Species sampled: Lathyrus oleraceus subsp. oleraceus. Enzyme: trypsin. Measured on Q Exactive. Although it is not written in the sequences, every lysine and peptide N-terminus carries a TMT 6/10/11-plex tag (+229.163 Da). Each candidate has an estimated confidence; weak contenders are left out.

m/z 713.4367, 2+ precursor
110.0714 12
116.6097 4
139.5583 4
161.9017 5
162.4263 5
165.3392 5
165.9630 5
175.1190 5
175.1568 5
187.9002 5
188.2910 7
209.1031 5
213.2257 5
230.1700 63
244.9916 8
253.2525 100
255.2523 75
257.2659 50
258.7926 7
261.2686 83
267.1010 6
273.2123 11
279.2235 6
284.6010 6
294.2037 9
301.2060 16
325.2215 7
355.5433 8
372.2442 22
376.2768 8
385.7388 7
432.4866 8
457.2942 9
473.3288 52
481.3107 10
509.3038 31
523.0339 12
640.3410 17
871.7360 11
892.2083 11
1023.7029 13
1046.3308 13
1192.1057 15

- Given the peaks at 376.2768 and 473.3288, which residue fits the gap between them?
  Observed 97.0520, residue mass 97.0528, matched to proline (P).

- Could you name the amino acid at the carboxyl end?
  It is lysine (K).

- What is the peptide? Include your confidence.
  AAHMLSLPK (0.99)

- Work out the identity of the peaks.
  H immonium: 110.07
cleaved tag: 230.17
a1: 273.21
b1: 301.21
b2: 372.24
y1: 376.28
y2: 473.33
a3: 481.31
b3: 509.30
b4: 640.34

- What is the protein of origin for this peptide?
  Aldehyde dehydrogenase domain-containing protein (KIW84_041706, A0A9D5ASE6, Pisum sativum), residues 124 to 132.

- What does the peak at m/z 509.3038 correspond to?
  The peak at m/z 509.3038 comes from b3, that is, the first 3 residues (AAH), charge 1+.